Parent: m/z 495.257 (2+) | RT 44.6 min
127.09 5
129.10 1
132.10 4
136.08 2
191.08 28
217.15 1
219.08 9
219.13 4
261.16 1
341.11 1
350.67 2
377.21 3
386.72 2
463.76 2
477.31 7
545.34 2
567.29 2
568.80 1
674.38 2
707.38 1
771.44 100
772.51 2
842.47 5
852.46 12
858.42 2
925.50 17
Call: M[+15.9949]APERVASL
Certainty: very strong, 99%
Molecular formula: C41H72N12O14S; Monoisotopic mass: 988.5012 Da; Bond coverage: 7 of 8; From protein: Fanconi anemia group C protein (FANCC, Q00597); Residues whose order the peaks leave open: R5-V6
Peak assignments: y7 at 771.44, a2 at 191.08, b2 at 219.08, y8 at 842.47, y2 at 219.13, y1 at 132.10, y7-18(2+) at 377.21, y5 at 545.34, b8 at 858.42, y6 at 674.38, b6(2+) at 350.67, b7-64 at 707.38

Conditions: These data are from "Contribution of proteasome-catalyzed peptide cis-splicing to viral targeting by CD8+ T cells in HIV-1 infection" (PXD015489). The specimen is from Homo sapiens. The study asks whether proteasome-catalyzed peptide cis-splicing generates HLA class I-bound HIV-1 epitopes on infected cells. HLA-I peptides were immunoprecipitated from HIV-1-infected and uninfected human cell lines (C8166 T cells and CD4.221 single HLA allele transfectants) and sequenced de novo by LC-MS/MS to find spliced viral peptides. Sample conditions: strain: CD4.221 HLA-C*03:03 transfectant; material: B cell line cells; treatment: HIV-1 NL4-3 infection; extract: HLA class I-bound peptides (W6/32 immunoprecipitation). Digestion protocol: none (no protease). Mass spectrometer: Orbitrap Fusion Lumos.